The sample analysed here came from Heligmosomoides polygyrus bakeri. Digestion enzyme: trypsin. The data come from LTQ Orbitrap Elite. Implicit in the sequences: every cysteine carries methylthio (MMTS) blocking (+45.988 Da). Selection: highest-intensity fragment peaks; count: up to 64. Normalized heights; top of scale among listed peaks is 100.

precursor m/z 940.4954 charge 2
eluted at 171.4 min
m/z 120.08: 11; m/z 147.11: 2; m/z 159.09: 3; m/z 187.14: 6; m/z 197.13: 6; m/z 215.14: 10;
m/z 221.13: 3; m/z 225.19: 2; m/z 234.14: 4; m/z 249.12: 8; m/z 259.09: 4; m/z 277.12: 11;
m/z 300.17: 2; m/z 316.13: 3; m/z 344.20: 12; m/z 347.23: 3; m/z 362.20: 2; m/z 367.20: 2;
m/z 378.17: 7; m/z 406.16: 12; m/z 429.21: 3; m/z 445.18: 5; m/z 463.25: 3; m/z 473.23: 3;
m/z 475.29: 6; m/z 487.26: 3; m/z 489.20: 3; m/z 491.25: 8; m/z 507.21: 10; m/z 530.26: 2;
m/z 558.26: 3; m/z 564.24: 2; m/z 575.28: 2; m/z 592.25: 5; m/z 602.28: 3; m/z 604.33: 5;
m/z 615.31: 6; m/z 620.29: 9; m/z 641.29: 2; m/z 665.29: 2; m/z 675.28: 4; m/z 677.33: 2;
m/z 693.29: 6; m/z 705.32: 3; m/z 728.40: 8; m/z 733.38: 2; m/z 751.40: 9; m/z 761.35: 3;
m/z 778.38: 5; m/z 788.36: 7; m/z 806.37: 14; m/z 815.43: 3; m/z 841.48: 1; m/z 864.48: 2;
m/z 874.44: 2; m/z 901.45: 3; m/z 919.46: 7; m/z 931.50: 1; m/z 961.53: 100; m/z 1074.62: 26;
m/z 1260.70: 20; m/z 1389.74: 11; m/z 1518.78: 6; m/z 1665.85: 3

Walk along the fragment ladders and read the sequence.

A neutral mass of 1878.976 Da follows from the precursor at m/z 940.4954 with charge 2+.

y ions read from the C-terminal end; the starting point is water plus a proton (19.018):
y2 234.14: +215.12 = possibly K + S
y3 347.23: +113.09 = L/I
y4 475.29: +128.06 = Q
y5 604.33: +129.04 = E
y6 751.40: +147.07 = F
y7 864.48: +113.08 = L/I
y8 961.53: +97.05 = P
y9 1074.62: +113.09 = L/I
y10 1260.70: +186.08 = W
y11 1389.74: +129.04 = E
y12 1518.78: +129.04 = E
y13 1665.85: +147.07 = F
The gap from the last y ion to the whole peptide (MH+) is 214.13, which corresponds to possibly L/I + T

b series, read from the N-terminus, starting from a proton (1.007):
b2 215.14: +214.13 = possibly L/I + T
b4 491.25: +276.11 = possibly E + F
b5 620.29: +129.04 = E
b6 806.37: +186.08 = W
b7 919.46: +113.09 = L/I

From these steps alone: <214.13>FEEWLPLFEQL<215.12>. Each L may be isoleucine.

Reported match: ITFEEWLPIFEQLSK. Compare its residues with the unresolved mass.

214.13: IT, 214.132 by calculation
215.12: SK, 215.127 by calculation
Its calculated mass is 1878.977 Da, and the precursor gives 1878.976.

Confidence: 99%
Ions assigned:
120.08 imm. F
159.09 imm. W
187.14 a2
197.13 b2-H2O
215.14 b2
221.13 int(TF-CO)
234.14 y2
249.12 int(TF)
259.09 int(EE)
277.12 int(FE)
300.17 int(WL)
316.13 int(EW)
344.20 b3-H2O
347.23 y3
378.17 int(TFE)
406.16 int(FEE)
429.21 int(EWL)
475.29 y4
487.26 int(PIFE)
491.25 b4
507.21 int(TFEE)
558.26 int(EEWL)
602.28 b5-H2O
604.33 y5
615.31 int(PIFEQ)
620.29 b5
728.40 int(PIFEQL)
751.40 y6
778.38 a6
788.36 b6-H2O
806.37 b6
864.48 y7
901.45 b7-H2O
919.46 b7
931.50 p-H2O^2
961.53 y8
1074.62 y9
1260.70 y10
1389.74 y11
1518.78 y12
1665.85 y13